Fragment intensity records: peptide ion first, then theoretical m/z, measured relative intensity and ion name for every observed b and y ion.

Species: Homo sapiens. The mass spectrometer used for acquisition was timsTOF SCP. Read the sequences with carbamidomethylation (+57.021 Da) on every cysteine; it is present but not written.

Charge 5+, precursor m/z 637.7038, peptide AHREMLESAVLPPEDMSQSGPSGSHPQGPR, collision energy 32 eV
329.19 38 y3
346.19 89 y6^2+
389.70 86 y7^2+
418.21 77 y8^2+
434.21 92 b7^2+
461.73 50 y9^2+
477.73 72 b8^2+
510.25 57 y10^2+
513.25 66 b9^2+
538.77 55 y11^2+
554.30 100 y5
562.78 82 b10^2+
582.28 73 y12^2+
619.32 59 b11^2+
625.29 40 b5
646.31 81 y13^2+
667.85 49 b12^2+
689.83 50 y14^2+
691.36 37 y6
738.37 26 b6
755.35 30 y15^2+
778.40 15 y7
812.86 33 y16^2+
835.42 27 y8
867.41 51 b7
877.38 36 y17^2+
922.45 25 y9
925.91 24 y18^2+
974.43 34 y19^2+
1019.50 29 y10
1025.48 35 b9
1076.52 17 y11
1124.55 11 b10
1163.56 6 y12
1237.64 4 b11

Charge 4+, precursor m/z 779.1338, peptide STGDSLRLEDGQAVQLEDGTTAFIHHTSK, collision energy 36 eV
472.25 59 y4
561.25 36 b6
566.27 20 b11^2+
600.31 80 y11^2+
630.30 97 b12^2+
657.83 73 y12^2+
665.82 100 b13^2+
715.35 83 b14^2+
722.35 69 y13^2+
778.89 78 y14^2+
779.38 75 b15^2+
842.92 78 y15^2+
892.45 66 y16^2+
959.48 23 b9
1087.51 53 b21^2+

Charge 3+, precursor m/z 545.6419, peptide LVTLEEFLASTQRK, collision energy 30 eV
303.21 29 y2
314.21 19 b3
402.24 33 y7^2+
427.29 27 b4
431.27 35 y3
475.77 37 y8^2+
532.32 41 y4
540.30 65 y9^2+
556.33 36 b5
604.82 45 y10^2+
619.35 38 y5
661.36 37 y11^2+
685.38 46 b6
690.39 100 y6
711.88 40 y12^2+
761.42 35 y13^2+
803.47 20 y7
950.54 42 y8
1079.58 25 y9
1208.63 32 y10

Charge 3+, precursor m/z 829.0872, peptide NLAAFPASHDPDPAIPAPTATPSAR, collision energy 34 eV
228.13 69 b2
370.21 56 b4
400.72 91 y8^2+
436.24 74 y9^2+
484.76 53 y10^2+
517.28 59 b5
531.29 33 y5
541.30 100 y11^2+
602.33 35 y6
625.35 65 y13^2+
667.31 71 b13^2+
702.83 82 b14^2+
703.37 27 y7
759.37 67 b15^2+
800.43 35 y8
807.90 47 b16^2+
871.46 42 y9
968.52 67 y10
984.99 55 y20^2+
1024.48 37 b10
1028.51 27 b21^2+
1129.56 64 y23^2+
1236.56 11 b12

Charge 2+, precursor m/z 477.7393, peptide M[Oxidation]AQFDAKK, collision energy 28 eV
275.21 38 y2
346.24 29 y3
461.27 10 y4
494.21 31 b4
608.34 100 y5
609.23 27 b5
680.27 44 b6
736.40 23 y6
807.44 23 y7

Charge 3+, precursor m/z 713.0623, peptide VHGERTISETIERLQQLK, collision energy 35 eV
260.20 49 y2
388.26 41 y3
393.25 63 y6^2+
423.20 66 b4
440.74 48 b8^2+
516.31 54 y4
555.78 100 b10^2+
564.84 50 y9^2+
579.30 39 b5
612.32 48 b11^2+
629.40 93 y5
779.94 48 y13^2+
875.47 36 b15^2+
914.54 24 y7
939.50 74 b16^2+
951.03 63 y16^2+
1019.56 50 y17^2+
1027.63 36 y8
1110.55 63 b10

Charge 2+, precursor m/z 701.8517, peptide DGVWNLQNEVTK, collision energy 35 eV
272.12 45 b3
347.23 28 y3
458.20 79 b4
590.31 25 y5
685.33 59 b6
718.37 42 y6
831.46 56 y7
945.50 100 y8
1131.58 29 y9

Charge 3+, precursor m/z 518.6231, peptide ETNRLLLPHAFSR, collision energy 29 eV
262.15 22 y2
309.16 78 y5^2+
357.69 77 y6^2+
409.22 31 y3
414.23 100 y7^2+
420.75 50 b7^2+
469.28 64 b8^2+
470.77 34 y8^2+
480.26 70 y4
501.24 56 b4
537.81 49 b9^2+
573.32 32 b10^2+
614.33 17 b5
617.32 40 y5
662.39 39 y11^2+
714.37 67 y6
727.41 52 b6
827.45 24 y7
840.49 36 b7
937.55 31 b8
940.54 46 y8

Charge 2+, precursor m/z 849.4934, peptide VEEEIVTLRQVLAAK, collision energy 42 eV
289.19 81 y3
402.27 99 y4
487.20 50 b4
501.34 71 y5
600.29 78 b5
629.40 70 y6
699.36 69 b6
898.58 76 y8
999.63 26 y9
1098.70 100 y10

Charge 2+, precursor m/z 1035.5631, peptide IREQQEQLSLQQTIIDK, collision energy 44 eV
375.22 100 y3
589.36 50 y5
717.41 73 y6
784.39 63 b6
958.56 64 y8

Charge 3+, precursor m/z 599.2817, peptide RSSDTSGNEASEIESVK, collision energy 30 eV
333.21 53 y3
462.26 34 y4
467.70 70 b9^2+
546.73 61 b11^2+
547.25 66 b5
575.34 69 y5
634.28 77 b6
691.30 62 b7
704.38 44 y6
791.41 100 y7
805.34 36 b8
862.45 21 y8
934.39 14 b9
991.49 28 y9
1105.54 23 y10

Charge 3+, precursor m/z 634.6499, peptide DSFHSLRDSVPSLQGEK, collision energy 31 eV
333.18 55 y3
350.13 60 b3
379.71 100 y7^2+
461.24 30 y4
487.19 39 b4
523.24 75 b9^2+
572.77 76 b10^2+
574.32 51 y5
608.32 50 y11^2+
661.35 47 y6
664.82 47 b12^2+
664.86 35 y12^2+
687.31 24 b6
708.38 61 y13^2+
758.40 45 y7
776.91 35 y14^2+
813.90 35 b15^2+
857.47 27 y8
878.42 32 b16^2+
893.96 44 y16^2+
944.50 18 y9
1144.54 23 b10